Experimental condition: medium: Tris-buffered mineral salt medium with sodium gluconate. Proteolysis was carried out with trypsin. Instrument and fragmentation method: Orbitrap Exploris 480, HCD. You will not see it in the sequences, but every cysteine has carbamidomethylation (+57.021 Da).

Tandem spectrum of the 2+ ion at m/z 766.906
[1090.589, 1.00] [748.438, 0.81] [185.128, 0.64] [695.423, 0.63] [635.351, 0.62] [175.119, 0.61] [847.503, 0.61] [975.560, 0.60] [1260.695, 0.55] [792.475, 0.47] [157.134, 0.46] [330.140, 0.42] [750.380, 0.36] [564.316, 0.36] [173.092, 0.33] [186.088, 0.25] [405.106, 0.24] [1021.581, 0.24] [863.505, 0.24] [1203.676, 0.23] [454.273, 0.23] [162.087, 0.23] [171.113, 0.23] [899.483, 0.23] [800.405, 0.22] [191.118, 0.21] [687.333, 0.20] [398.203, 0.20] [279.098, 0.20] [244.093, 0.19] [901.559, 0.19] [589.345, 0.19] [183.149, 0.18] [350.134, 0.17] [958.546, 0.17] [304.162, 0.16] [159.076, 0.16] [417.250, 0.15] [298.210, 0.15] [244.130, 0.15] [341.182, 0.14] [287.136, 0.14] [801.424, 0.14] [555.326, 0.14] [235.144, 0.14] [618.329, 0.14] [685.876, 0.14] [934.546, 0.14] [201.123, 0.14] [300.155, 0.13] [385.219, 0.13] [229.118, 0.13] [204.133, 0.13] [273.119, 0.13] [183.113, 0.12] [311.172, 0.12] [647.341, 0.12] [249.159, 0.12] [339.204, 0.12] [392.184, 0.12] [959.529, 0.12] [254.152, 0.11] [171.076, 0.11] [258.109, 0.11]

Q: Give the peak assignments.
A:
ion	m/z
y1	175.119
y2	304.162
y3	417.250
y4	564.316
y5	635.351
y6	748.438
y7	847.503
y8	975.560
y9	1090.589
y10	1203.676
y11	1260.695
b3	273.119
b4	330.140
y2-NH3	287.136
y5-NH3	618.329
y12-H2O++	685.876
internal-IA-CO	157.134
internal-GL	171.113
internal-IA	185.128
internal-GQ	186.088
internal-LD-CO	201.123
internal-LD	229.118
internal-DQ	244.093

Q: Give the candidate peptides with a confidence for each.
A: SGQGLDQVIAFIER
P(correct): 99%

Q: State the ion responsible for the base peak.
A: The ion y9 accounts for m/z 1090.589: the last 9 residues (DQVIAFIER), charge 1+.

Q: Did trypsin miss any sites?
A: No missed sites.